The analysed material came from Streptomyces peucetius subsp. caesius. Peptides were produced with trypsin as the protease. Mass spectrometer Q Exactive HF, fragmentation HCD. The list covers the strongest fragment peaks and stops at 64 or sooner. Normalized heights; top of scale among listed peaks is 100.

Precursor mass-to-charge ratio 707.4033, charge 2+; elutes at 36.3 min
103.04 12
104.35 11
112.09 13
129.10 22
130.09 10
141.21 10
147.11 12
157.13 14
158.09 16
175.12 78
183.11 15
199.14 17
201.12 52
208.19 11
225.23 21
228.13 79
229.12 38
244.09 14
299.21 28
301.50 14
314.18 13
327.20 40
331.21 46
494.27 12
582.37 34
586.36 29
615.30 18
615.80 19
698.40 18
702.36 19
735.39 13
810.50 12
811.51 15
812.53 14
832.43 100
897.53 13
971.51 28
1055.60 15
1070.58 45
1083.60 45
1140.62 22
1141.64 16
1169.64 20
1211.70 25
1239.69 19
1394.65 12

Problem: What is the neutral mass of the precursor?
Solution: It is 1412.792 Da, since (m/z − 1.00728) × 2 gives that value.

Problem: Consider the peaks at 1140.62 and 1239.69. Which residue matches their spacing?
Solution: The gap is 99.07, which matches valine (V), residue mass 99.07.

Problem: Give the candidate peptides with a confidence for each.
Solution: AGVVVRPFAGEGVR
ID confidence: almost certain, 99%

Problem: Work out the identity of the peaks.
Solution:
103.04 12 none
104.35 11 none
112.09 13 imm. R-NH3
129.10 22 none
130.09 10 none
141.21 10 none
147.11 12 none
157.13 14 none
158.09 16 y1-NH3+
175.12 78 y1+
183.11 15 none
199.14 17 int. VV
201.12 52 none
208.19 11 none
225.23 21 none
228.13 79 b3+
229.12 38 none
244.09 14 int. GEG
299.21 28 a4+
301.50 14 none
314.18 13 y3-NH3+
327.20 40 b4+
331.21 46 y3+
494.27 12 none
582.37 34 b6+
586.36 29 none
615.30 18 none
615.80 19 none
698.40 18 precursor-H2O++
702.36 19 none
735.39 13 y7+
810.50 12 none
811.51 15 none
812.53 14 none
832.43 100 y8+
897.53 13 b9+
971.51 28 y9-NH3+
1055.60 15 a11+
1070.58 45 y10-NH3+
1083.60 45 b11+
1140.62 22 b12+
1141.64 16 none
1169.64 20 y11-NH3+
1211.70 25 a13+
1239.69 19 b13+
1394.65 12 none

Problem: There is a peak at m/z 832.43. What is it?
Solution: m/z 832.43: y8+, the last 8 residues (PFAGEGVR), charge 1+.

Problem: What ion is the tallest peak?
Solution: m/z: 832.43 | Ion: y8+ | Description: the last 8 residues (PFAGEGVR), charge 1+